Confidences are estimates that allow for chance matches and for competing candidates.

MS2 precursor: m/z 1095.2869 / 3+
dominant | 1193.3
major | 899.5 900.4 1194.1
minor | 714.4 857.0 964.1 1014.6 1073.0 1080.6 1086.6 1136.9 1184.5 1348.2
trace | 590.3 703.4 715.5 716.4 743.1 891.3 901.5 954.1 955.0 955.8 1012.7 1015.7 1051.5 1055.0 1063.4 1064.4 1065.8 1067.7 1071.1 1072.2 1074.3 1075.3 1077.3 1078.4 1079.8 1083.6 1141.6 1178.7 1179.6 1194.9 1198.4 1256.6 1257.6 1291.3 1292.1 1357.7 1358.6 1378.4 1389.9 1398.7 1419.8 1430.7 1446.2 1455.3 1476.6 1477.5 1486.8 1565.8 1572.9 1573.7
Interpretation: [+229.1629]-NHAVLTANFSVTNLSQTDEIPVLTLK[+229.1629] 90%
Modifications: a TMT 6/10/11-plex tag on the N-terminus and a TMT 6/10/11-plex tag on K26; Monoisotopic mass: 3282.8229 Da; Precursor mass error: +4.8 ppm; Bond coverage: 9 of 25; Protein: Nibrin (NBN, O60934); Species: Homo sapiens; Observed mass: 3282.839 Da; Order taken from the database: N1-L14, S15-Q16, P21-V22, T24-L25
Peak identities: 590.3 -> y3 +TLK[+229.1629], 703.4 -> y4 +L, 899.5 -> y6 +PV, 1012.7 -> y7 +I, 1357.7 -> y10 +TDE, 1572.9 -> y12 +SQ, 964.1 -> b16^2+, 1014.6 -> b17^2+ +T, 1072.2 -> b18^2+ +D, 1136.9 -> b19^2+ +E, 1193.3 -> b20^2+ +I, 1291.3 -> b22^2+ +PV, 1348.2 -> b23^2+ +L, 1455.3 -> b25^2+ +TL, 1184.5 -> b20-18^2+ or b20-17^2+, 900.4 -> y6 isotope, 1358.6 -> y10 isotope, 1573.7 -> y12 isotope

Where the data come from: The specimen is from Homo sapiens. Experimental condition: material: cultured cells (cell lysate); medium: RPMI with 10% FBS. Protease for the digest: trypsin. The instrument in this experiment was Orbitrap Fusion Lumos; ions were fragmented by CID. The fragment scans are low resolution (about ±0.5 m/z).